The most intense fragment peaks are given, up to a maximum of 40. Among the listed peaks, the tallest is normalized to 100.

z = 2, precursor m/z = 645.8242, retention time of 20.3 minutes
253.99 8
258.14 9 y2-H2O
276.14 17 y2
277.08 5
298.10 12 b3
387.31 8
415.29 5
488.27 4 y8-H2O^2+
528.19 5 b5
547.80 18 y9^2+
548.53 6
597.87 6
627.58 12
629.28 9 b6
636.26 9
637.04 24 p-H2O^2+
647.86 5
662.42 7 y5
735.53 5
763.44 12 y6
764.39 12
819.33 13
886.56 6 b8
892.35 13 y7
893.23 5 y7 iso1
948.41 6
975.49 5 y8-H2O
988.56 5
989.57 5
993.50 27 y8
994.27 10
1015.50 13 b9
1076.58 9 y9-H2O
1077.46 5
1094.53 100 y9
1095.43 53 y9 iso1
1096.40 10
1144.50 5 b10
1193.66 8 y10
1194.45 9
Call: PVTTETKEEEK [firm, 99%]
Formula: C54H91N13O23 | Calculated mass: 1289.6351 Da | Mass error: -1.0 ppm | Bonds covered: 9 of 10 | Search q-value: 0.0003 | Observed mass: 1289.634 Da | Order not shown by the fragments: K7-E8

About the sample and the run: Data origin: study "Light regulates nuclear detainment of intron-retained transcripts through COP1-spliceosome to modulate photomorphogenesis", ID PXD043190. The sample comes from Arabidopsis thaliana. Sample details: genotype: DCS5 overexpression (YFP tag); treatment: immunoprecipitation bait DCS5 (YFP tag). Peptides were produced with trypsin as the protease. Precursors were fragmented using HCD; instrument: Orbitrap Fusion. Fragment masses are of low resolution, good to about 0.5 m/z.